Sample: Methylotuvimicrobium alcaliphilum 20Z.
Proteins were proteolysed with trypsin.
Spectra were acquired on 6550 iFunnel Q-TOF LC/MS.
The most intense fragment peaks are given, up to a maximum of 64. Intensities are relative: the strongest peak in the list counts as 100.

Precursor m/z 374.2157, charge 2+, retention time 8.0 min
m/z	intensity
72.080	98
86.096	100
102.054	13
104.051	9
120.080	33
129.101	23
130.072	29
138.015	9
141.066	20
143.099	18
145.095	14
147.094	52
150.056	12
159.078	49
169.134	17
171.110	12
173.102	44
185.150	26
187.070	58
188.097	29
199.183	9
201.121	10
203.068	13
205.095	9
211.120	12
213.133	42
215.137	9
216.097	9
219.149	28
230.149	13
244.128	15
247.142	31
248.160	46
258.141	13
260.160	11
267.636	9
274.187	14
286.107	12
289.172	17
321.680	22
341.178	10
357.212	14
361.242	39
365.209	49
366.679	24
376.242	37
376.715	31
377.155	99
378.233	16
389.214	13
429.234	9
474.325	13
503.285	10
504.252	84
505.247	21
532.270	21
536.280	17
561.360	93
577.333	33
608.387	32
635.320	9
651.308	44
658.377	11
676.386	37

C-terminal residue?
Lysine, written K.

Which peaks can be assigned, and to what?
| m/z | ion |
|---|---|
| 248.160 | y2 +TK |
| 361.242 | y3 +L |
| 474.325 | y4 +L |
| 561.360 | y5 +S |
| 676.386 | y6 +D |
| 187.070 | b2 +AD |
| 129.101 | y1-H2O |
| 230.149 | y2-H2O |
| 658.377 | y6-H2O |
| 159.078 | a2 |
| 365.209 | parent-H2O++ |
| 429.234 | int. DSLL |
| 86.096 | L/I immonium |

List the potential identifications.
ADSLLTK (confidence 0.99)

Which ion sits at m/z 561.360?
What appears at m/z 561.360 is y5, namely the last 5 residues (SLLTK), charge 1+.